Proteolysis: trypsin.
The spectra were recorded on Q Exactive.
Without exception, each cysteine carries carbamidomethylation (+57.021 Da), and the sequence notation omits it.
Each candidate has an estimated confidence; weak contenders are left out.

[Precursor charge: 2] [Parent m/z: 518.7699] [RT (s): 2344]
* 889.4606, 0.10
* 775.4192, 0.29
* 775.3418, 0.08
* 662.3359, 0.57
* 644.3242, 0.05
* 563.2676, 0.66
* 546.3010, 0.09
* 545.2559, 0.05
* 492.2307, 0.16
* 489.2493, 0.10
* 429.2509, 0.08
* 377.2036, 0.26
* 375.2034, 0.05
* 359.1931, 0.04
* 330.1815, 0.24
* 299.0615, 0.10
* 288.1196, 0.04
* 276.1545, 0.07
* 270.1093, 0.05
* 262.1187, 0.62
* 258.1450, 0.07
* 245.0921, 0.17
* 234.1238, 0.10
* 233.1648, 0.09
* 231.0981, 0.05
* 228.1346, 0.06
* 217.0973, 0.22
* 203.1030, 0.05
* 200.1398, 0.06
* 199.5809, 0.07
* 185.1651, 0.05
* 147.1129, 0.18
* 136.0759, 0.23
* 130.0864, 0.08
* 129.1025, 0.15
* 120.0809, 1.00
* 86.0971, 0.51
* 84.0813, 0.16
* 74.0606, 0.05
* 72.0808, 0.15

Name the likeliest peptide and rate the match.
FNIVADTEK
Confidence in the match: 0.99

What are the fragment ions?
imm F at 120.0809, y5+ at 563.2676, b2+ at 262.1187, y6+ at 662.3359, imm L/I at 86.0971, y7+ at 775.4192, y3+ at 377.2036, y1+ at 147.1129, b2-NH3+ at 245.0921, y4+ at 492.2307, imm K-NH3 at 84.0813, imm V at 72.0808, y1-H2O+ at 129.1025, y8+ at 889.4606, a2+ at 234.1238, y1-NH3+ at 130.0864, y2-H2O+ at 258.1450, y2+ at 276.1545, internal NI-CO at 200.1398, internal NI at 228.1346, imm T at 74.0606, internal ADT-H2O at 270.1093, internal TE at 231.0981, y6-H2O+ at 644.3242, y5-H2O+ at 545.2559, b3+ at 375.2034, internal TE-CO at 203.1030, internal ADT at 288.1196, y3-H2O+ at 359.1931

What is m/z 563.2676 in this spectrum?
The signal at m/z 563.2676 is annotated y5+: the last 5 residues (ADTEK), charge 1+.

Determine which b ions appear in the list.
b2 and b3.

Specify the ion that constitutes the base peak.
The peak at m/z 120.0809 comes from imm F, that is, the immonium ion of phenylalanine.

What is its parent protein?
Tetratricopeptide repeat protein (FUT82_15070, A0A0B7GWD4, Treponema phagedenis), residues 470 to 478.